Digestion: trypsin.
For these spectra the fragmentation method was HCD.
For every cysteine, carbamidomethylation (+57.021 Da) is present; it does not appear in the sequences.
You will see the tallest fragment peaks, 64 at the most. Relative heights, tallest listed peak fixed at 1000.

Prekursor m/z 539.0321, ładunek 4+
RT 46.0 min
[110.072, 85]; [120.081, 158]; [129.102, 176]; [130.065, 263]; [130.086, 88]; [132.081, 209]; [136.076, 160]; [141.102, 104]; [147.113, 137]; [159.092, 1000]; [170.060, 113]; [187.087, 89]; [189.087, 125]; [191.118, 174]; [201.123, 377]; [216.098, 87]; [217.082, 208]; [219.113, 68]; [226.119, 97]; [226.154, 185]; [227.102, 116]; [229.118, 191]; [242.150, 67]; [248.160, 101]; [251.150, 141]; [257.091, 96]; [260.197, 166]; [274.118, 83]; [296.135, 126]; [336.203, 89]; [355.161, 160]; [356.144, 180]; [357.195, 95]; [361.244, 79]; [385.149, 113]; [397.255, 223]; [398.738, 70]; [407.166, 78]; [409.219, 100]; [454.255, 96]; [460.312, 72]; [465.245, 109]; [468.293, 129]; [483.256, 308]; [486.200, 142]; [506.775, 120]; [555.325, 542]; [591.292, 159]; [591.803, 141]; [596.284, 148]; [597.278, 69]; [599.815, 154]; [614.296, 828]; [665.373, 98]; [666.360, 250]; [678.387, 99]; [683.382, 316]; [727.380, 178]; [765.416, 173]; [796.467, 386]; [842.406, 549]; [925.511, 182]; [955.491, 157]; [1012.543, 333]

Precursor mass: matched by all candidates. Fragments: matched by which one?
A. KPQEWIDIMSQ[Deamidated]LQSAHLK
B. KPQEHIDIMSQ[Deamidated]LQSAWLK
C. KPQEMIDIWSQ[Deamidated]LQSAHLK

KPQEMIDIWSQ[Deamidated]LQSAHLK, choice C. Matched b and y ions stand at 13 for A, 4 for B and 18 for C.

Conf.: firm
Peak identities:
mz,ion
159.092,imm W
614.296,b5
842.406,b7
555.325,y5
796.467,y7
201.123,int. ID-CO
1012.543,y9
683.382,y6
483.256,b4
666.360,y6-NH3
397.255,y3
217.082,int. SQ[Deamidated]
229.118,int. ID
226.154,b2
925.511,y8
727.380,b6
129.102,y1-H2O
260.197,y2
355.161,int. PQE
955.491,b8
599.815,y10(2+)
596.284,b5-H2O
486.200,int. PQEM
251.150,int. HL
147.113,y1
468.293,y4
296.135,int. SAH
189.087,int. SQ[Deamidated]-CO
506.775,y9(2+)
465.245,b4-H2O
409.219,int. SAHL
665.373,y6-H2O
226.119,int. PQ
454.255,y8-H2O(2+)
336.203,b3-H2O
130.086,y1-NH3
216.098,int. QS
110.072,imm H
274.118,int. WS
398.738,y7(2+)
242.150,int. LQ